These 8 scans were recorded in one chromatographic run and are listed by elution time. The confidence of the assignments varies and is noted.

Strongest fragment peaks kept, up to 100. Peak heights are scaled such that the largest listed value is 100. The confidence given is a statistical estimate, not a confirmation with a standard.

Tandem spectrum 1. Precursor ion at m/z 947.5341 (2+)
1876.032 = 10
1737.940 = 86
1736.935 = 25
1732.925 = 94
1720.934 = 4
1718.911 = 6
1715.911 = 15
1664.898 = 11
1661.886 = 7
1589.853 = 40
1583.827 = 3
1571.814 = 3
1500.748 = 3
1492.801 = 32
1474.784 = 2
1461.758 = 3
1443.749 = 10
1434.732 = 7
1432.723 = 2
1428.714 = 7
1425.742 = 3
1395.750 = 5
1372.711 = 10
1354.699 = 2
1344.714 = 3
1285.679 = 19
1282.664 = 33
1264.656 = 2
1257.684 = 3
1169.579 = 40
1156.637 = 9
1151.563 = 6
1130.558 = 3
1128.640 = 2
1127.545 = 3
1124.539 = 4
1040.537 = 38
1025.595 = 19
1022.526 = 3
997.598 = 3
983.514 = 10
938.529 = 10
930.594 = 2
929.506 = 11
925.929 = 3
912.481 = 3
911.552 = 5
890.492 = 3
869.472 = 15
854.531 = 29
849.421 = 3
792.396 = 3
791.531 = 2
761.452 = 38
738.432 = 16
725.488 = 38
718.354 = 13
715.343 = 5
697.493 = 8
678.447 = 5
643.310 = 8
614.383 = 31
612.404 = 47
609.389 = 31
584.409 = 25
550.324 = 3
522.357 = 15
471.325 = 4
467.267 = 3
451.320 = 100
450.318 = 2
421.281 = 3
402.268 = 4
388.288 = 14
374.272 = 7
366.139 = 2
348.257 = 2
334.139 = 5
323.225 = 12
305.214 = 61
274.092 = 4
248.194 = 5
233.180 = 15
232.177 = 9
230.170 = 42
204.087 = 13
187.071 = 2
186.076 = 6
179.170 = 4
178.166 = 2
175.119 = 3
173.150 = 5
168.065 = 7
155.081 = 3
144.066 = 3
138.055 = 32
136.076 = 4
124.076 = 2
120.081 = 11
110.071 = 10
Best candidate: (tmtpro)-PPIIEGNMESAK(tmtpro) - confident, 99%
Monoisotopic mass: 1893.0527 Da | Bonds covered: 11 of 11 | Residues the ladder does not order: none
Fragment annotation: y1+ 451.320; y2+ 522.357; y3+ 609.389; y4+ 738.432; y5+ 869.472; y6+ 983.514; y7+ 1040.537; y8+ 1169.579; y9+ 1282.664; y10+ 1395.750; y11+ 1492.801; b1+ 402.268; b3+ 612.404; b4+ 725.488; b5+ 854.531; b6+ 911.552; b7+ 1025.595; b8+ 1156.637; b9+ 1285.679; b10+ 1372.711; b11+ 1443.749; y7-H2O+ 1022.526; y8-H2O+ 1151.563; y9-H2O+ 1264.656; y11-H2O+ 1474.784; b10-H2O+ 1354.699; b11-H2O+ 1425.742; a1+ 374.272; a2+ 471.325; a3+ 584.409; a4+ 697.493; a7+ 997.598; a8+ 1128.640; a9+ 1257.684; a10+ 1344.714; parent-H2O++ 938.529; internal EG 187.071; intact tag 305.214

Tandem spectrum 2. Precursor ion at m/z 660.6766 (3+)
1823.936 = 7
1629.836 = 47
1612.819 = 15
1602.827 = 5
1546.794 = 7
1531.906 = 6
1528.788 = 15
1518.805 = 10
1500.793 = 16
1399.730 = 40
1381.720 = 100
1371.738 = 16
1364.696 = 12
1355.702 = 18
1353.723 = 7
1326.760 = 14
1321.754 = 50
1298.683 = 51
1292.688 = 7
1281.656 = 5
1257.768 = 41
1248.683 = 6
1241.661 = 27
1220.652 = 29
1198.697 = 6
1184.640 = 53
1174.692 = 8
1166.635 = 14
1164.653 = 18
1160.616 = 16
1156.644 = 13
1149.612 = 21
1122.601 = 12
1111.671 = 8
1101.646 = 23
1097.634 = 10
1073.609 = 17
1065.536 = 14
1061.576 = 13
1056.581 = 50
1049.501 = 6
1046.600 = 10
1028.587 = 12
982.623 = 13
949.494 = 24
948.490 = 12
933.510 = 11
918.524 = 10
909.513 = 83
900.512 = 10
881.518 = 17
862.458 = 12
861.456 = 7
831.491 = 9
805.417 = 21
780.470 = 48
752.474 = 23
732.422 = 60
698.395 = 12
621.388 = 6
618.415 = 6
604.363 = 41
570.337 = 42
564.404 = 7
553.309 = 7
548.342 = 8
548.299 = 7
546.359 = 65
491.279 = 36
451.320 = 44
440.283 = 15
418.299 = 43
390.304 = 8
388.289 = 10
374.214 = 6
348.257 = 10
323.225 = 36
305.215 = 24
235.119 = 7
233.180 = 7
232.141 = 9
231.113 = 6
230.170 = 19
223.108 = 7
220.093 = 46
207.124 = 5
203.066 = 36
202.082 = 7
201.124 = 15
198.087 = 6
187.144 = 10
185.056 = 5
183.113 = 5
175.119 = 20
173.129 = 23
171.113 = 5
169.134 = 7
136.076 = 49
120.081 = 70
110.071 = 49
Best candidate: (tmtpro)-LQPHEFQGGTFTISN - confident, 99%
Monoisotopic mass: 1979.0073 Da | Bonds covered: 11 of 14 | Residues the ladder does not order: P3-H4, T12-I13, S14-N15
Fragment annotation: y2+ 220.093; b1+ 418.299; b2+ 546.359; b4+ 780.470; b5+ 909.513; b6+ 1056.581; b7+ 1184.640; b8+ 1241.661; b9+ 1298.683; b10+ 1399.730; b11+ 1546.794; y2-H2O+ 202.082; y2-NH3+ 203.066; b7-H2O+ 1166.635; b9-NH3+ 1281.656; b10-H2O+ 1381.720; b11-H2O+ 1528.788; b12-H2O+ 1629.836; a1+ 390.304; a4+ 752.474; a5+ 881.518; a6+ 1028.587; a7+ 1156.644; a10+ 1371.738; a11+ 1518.805; internal IS-CO 173.129; internal IS-H2O 183.113; internal IS 201.124; internal PH-CO 207.124; internal PH 235.119; imm(H) 110.071; imm(F) 120.081; intact tag 305.215

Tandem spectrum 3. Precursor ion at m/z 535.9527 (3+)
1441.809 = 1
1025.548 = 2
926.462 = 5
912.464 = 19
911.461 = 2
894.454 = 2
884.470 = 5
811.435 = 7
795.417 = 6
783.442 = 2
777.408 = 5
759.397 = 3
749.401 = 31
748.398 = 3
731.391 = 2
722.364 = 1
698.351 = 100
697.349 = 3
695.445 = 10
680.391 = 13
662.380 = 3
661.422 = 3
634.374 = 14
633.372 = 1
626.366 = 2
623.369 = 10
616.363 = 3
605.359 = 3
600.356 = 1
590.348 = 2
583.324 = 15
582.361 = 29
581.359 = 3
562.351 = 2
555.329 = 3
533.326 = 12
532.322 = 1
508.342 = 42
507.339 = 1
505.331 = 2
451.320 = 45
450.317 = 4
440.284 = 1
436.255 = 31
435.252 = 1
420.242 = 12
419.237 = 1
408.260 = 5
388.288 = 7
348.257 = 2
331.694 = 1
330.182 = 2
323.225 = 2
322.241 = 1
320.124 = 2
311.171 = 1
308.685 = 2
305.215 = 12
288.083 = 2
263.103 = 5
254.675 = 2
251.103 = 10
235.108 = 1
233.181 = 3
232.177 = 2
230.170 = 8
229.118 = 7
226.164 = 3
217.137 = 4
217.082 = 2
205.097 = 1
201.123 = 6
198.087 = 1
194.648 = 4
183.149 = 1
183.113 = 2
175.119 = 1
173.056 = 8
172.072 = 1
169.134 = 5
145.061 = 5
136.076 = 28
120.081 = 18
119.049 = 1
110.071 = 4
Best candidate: (tmtpro)-MFDLN(deam)GDGK(tmtpro) - confident, 99%
Monoisotopic mass: 1604.8365 Da | Bonds covered: 8 of 8 | Residues the ladder does not order: none
Fragment annotation: y1+ 451.320; y1++ 226.164; y2+ 508.342; y2++ 254.675; y3+ 623.369; y4+ 680.391; y5+ 795.417; b1+ 436.255; b2+ 583.324; b3+ 698.351; b4+ 811.435; b5+ 926.462; y3-H2O+ 605.359; y4-H2O+ 662.380; y4-H2O++ 331.694; y5-H2O+ 777.408; a1+ 408.260; a2+ 555.329; a4+ 783.442; internal N(deam)G-CO 145.061; internal N(deam)G 173.056; internal DL-CO 201.123; internal DL 229.118; internal FD-CO 235.108; internal FD 263.103; internal N(deam)GD 288.083; imm(F) 120.081; intact tag 305.215

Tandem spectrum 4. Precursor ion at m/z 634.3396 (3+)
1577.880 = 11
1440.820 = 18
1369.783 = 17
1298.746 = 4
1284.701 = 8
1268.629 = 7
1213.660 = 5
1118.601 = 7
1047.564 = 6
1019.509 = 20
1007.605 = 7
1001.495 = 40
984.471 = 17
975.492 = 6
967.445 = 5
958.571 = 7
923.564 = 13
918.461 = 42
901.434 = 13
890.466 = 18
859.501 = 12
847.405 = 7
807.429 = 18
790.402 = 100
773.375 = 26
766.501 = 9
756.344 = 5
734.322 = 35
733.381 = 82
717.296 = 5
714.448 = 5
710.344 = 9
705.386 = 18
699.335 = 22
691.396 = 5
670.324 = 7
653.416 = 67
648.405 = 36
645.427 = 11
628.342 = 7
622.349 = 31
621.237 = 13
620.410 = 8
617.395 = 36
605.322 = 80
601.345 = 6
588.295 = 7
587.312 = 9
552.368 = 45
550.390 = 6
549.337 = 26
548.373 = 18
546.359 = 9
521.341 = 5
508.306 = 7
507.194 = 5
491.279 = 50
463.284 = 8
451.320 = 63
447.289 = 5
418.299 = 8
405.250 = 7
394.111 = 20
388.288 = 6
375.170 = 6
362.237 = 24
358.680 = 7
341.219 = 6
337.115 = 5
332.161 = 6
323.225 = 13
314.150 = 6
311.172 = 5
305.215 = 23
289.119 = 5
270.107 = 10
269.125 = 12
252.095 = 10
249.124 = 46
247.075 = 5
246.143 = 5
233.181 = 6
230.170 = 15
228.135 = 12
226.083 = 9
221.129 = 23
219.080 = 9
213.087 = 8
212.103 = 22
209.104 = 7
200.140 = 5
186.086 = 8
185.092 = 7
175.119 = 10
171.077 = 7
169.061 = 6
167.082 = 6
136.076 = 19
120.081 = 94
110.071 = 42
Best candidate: DMM(ox)LNIINSSITTK(tmtpro) - fairly confident, 95%
Monoisotopic mass: 1899.9970 Da | Bonds covered: 10 of 13 | Residues the ladder does not order: D1-M2, N8-S10
Fragment annotation: y1+ 451.320; y2+ 552.368; y3+ 653.416; y4+ 766.501; b2+ 247.075; b3+ 394.111; b4+ 507.194; b5+ 621.237; b6+ 734.322; b7+ 847.405; b6-CH4SO+ 670.324; b6-NH3+ 717.296; a2+ 219.080; parent-H2O+++ 628.342; intact tag 305.215

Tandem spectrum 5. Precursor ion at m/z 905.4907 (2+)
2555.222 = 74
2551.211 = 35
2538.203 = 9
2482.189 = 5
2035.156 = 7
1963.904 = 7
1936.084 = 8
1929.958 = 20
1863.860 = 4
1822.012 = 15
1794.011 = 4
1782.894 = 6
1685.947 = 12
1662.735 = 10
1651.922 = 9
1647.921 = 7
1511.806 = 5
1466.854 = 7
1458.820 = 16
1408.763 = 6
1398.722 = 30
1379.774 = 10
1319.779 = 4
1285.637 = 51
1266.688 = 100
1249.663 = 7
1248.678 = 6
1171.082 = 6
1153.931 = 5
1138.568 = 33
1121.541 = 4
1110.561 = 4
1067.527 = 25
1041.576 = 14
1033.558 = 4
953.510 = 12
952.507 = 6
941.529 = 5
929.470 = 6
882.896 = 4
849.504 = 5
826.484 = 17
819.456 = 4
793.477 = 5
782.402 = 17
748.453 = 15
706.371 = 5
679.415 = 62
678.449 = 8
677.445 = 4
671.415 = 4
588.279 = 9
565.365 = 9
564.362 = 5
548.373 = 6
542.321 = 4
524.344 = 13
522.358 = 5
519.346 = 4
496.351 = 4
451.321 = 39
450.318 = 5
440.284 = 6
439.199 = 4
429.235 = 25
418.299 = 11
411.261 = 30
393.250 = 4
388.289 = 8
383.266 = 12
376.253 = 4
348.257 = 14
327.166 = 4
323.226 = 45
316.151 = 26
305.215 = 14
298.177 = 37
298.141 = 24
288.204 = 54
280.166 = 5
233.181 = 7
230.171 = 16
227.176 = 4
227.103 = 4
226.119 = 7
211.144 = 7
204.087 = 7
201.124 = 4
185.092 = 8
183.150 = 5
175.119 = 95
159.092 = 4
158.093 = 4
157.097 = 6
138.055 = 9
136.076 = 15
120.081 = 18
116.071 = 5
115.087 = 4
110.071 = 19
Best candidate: SPLIIFADC(cam)DLNK(tmtpro) - fairly confident, 90%
Monoisotopic mass: 1808.9667 Da | Bonds covered: 10 of 12 | Residues the ladder does not order: S1-P2, A7-D8
Fragment annotation: y1+ 451.321; y2+ 565.365; y3+ 678.449; y4+ 793.477; y5+ 953.510; b2+ 185.092; b3+ 298.177; b4+ 411.261; b5+ 524.344; b6+ 671.415; b3-H2O+ 280.166; b4-H2O+ 393.250; a2+ 157.097; a4+ 383.266; a5+ 496.351; imm(F) 120.081; intact tag 305.215

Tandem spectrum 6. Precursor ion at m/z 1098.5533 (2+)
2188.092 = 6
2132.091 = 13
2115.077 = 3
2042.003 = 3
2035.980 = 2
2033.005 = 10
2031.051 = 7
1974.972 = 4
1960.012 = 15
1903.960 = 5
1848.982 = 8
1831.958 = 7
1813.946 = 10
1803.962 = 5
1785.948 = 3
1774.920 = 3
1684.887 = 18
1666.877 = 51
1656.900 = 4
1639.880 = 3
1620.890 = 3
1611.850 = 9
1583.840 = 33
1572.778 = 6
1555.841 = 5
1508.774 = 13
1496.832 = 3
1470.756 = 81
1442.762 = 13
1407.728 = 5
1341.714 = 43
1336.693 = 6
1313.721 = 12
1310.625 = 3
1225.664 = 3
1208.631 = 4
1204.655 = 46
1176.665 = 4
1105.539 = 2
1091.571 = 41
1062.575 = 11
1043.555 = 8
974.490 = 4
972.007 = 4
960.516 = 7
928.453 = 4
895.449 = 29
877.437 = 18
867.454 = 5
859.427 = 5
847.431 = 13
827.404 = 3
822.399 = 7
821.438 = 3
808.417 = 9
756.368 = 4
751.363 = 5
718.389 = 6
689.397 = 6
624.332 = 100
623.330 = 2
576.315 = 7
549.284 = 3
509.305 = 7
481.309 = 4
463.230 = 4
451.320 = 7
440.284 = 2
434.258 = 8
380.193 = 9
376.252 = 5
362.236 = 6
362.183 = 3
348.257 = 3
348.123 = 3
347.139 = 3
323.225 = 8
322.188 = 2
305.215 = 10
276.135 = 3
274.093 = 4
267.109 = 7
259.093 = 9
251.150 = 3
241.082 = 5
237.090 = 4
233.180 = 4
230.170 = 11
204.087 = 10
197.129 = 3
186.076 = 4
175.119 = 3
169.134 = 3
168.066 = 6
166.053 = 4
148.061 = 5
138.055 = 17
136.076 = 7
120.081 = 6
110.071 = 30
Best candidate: (tmtpro)-GFDPSSPVLHELTFQAM(ox) - confident, 99%
Monoisotopic mass: 2195.0893 Da | Bonds covered: 14 of 16 | Residues the ladder does not order: P4-S5, P7-V8
Fragment annotation: y1+ 166.053; y2+ 237.090; y9+ 1105.539; y14+ 1572.778; b1+ 362.236; b2+ 509.305; b3+ 624.332; b5+ 808.417; b6+ 895.449; b8+ 1091.571; b9+ 1204.655; b10+ 1341.714; b11+ 1470.756; b12+ 1583.840; b13+ 1684.887; b14+ 1831.958; b15+ 1960.012; b16+ 2031.051; y3-H2O+ 347.139; y3-NH3+ 348.123; y8-CH4SO+ 928.453; y14-CH4SO+ 1508.774; b6-H2O+ 877.437; b7-H2O+ 974.490; b13-H2O+ 1666.877; b14-H2O+ 1813.946; b15-NH3++ 972.007; a2+ 481.309; a6+ 867.454; a9+ 1176.665; a10+ 1313.721; a11+ 1442.762; a12+ 1555.841; a13+ 1656.900; a14+ 1803.962; internal PV-CO 169.134; internal PV 197.129; internal LH 251.150; internal HE 267.109; internal FQ 276.135; internal LHE-H2O 362.183; internal LHE 380.193; internal PVLHE 576.315; internal PVLHEL 689.397; imm(H) 110.071; imm(F) 120.081; intact tag 305.215

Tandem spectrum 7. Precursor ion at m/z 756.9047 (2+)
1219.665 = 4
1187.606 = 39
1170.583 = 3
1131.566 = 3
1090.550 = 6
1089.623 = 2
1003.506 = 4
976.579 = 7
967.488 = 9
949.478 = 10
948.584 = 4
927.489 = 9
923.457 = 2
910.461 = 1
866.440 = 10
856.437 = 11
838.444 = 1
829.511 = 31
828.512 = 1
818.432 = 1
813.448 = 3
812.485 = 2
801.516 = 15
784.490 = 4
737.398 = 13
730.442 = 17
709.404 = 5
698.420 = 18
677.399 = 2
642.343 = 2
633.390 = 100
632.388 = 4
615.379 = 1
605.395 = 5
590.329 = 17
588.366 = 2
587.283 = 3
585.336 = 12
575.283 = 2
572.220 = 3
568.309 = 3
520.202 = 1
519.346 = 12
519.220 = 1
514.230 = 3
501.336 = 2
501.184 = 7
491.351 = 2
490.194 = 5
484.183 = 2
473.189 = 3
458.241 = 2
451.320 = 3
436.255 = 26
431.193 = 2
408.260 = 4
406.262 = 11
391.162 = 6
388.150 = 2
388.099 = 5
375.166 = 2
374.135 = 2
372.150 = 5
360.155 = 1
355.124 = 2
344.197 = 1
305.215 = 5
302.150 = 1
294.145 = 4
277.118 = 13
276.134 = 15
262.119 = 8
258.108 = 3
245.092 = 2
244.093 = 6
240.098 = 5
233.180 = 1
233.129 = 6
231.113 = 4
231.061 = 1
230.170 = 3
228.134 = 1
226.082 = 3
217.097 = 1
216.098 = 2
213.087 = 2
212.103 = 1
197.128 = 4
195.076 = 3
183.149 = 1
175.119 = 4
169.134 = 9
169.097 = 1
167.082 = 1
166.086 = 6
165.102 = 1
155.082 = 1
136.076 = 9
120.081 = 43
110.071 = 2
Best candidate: (tmtpro)-TLNPVFNEQF - confident, 99%
Monoisotopic mass: 1511.7945 Da | Bonds covered: 8 of 9 | Residues the ladder does not order: N7-E8
Fragment annotation: y1+ 166.086; y2+ 294.145; b1+ 406.262; b2+ 519.346; b3+ 633.390; b4+ 730.442; b5+ 829.511; b6+ 976.579; b8+ 1219.665; y2-H2O+ 276.134; y2-NH3+ 277.118; y4-H2O+ 519.220; y4-NH3+ 520.202; b2-H2O+ 501.336; b3-H2O+ 615.379; b5-NH3+ 812.485; a2+ 491.351; a3+ 605.395; a5+ 801.516; a6+ 948.584; internal PVF 344.197; internal NEQ 372.150; internal FNE 391.162; internal NPVF 458.241; internal PVFNE 587.283; imm(F) 120.081; intact tag 305.215

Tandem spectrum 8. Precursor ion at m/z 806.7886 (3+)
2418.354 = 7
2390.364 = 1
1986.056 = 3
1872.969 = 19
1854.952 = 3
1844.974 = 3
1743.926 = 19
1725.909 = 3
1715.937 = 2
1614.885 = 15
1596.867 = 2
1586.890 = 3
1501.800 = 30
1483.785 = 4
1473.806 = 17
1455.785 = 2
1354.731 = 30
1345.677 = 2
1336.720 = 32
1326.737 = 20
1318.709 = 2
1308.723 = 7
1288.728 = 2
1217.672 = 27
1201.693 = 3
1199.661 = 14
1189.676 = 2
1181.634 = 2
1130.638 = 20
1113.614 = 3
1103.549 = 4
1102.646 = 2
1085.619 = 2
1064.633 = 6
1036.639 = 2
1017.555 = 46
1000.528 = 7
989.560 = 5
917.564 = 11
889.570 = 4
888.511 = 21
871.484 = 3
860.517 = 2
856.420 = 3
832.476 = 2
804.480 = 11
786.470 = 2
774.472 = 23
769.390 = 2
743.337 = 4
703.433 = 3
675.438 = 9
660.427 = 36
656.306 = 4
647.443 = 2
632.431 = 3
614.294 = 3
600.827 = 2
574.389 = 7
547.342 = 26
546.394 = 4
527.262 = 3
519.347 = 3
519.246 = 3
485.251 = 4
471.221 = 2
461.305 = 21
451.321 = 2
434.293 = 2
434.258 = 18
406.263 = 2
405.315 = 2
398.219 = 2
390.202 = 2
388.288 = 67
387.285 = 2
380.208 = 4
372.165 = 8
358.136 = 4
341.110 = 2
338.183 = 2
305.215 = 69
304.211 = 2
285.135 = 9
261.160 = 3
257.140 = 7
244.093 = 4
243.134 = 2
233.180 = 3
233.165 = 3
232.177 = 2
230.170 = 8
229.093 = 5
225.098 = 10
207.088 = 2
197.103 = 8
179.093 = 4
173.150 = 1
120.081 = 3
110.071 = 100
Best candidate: no reliable match

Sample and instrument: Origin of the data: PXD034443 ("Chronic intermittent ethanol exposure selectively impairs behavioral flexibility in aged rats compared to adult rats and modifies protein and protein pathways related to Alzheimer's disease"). Origin (species): Rattus norvegicus. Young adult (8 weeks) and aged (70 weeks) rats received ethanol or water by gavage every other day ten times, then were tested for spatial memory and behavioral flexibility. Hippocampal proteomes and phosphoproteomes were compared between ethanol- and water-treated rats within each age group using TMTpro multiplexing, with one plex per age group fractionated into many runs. Recorded for this sample: material: hippocampus; time: young adult (8 weeks old at start); tmt mix: ethanol gavage and water gavage rats; fraction: 2. The protease used was trypsin. Measured on Q Exactive HF.